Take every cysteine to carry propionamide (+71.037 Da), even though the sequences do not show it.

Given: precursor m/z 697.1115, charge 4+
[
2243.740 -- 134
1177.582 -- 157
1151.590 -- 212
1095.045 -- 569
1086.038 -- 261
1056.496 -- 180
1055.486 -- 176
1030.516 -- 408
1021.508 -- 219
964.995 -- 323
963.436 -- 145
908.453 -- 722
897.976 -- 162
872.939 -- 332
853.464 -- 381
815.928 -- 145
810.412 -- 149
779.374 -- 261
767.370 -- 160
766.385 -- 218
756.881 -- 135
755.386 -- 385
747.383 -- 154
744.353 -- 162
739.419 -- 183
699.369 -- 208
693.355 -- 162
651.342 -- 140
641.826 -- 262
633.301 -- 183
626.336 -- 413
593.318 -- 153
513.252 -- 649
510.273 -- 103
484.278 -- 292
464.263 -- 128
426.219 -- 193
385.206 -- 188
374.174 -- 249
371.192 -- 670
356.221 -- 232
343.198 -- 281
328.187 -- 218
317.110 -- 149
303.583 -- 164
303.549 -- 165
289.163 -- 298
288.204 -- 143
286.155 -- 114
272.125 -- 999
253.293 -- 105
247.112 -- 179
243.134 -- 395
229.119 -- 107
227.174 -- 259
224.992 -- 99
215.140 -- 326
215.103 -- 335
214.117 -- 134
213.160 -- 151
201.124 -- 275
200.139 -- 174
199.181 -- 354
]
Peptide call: GVDVIIEMLANVNLSNDLNLLSHGGR and a sodium ion in place of a proton (+21.982 Da), position not fixed by the fragments (90%)
Source protein: Zeta-crystallin (CRYZ, O97764)
Species: Bos taurus
What each peak is: internal-II-CO (199.181) | internal-LS (201.124) | internal-VI (213.160) | internal-NV (214.117) | internal-VD (215.103) | internal-IE-CO (215.140) | internal-II (227.174) | internal-IE (243.134) | b3 (272.125) | y3 (289.163) | internal-DVI (328.187) | a4 (343.198) | internal-IIE (356.221) | b4 (371.192) | internal-IEM (374.174) | y4 (426.219) | b5 (484.278) | y5 (513.252) | y6 (626.336) | y7 (739.419) | y14++ (766.385) | y15++ (815.928) | y8 (853.464) | y16++ (872.939) | y17++ (908.453) | y18++ (964.995) | y19-H2O++ (1021.508) | y19++ (1030.516) | y20-H2O++ (1086.038) | y20++ (1095.045) | y21++ (1151.590)

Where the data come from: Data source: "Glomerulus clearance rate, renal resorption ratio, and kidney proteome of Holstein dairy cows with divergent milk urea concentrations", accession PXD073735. The sample under study is from Bos taurus. Digestion protease: trypsin. The mass spectrometer used for acquisition was Q Exactive HF.